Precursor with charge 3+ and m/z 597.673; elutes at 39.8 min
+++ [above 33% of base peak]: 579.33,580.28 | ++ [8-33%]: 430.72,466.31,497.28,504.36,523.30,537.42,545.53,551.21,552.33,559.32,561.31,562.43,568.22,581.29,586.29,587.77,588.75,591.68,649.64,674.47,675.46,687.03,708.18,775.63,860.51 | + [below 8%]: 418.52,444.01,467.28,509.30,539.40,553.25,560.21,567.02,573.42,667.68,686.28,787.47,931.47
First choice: LKDKEVAFWTELLAK
Reliability: confident, 99%
Mods: none; Share of listed intensity explained: 23%; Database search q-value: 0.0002; Observed mass: 1789.997 Da
Marked peaks: 674.47 is y6 or b11²⁺ | 591.68 is precursor-H2O³⁺ | 466.31 is b8²⁺ | 775.63 is y13²⁺ | 860.51 is y7 | 504.36 is y8²⁺ | 559.32 is b9²⁺ | 430.72 is y7²⁺ | 787.47 is b13²⁺ | 931.47 is b8 | 573.42 is y5

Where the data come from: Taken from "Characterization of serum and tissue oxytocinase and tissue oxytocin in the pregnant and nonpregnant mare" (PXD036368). Material from Equus caballus was analysed. The digest was prepared with trypsin. What were the spectra measured on? Orbitrap Fusion. Fragment tolerance: 0.5 m/z.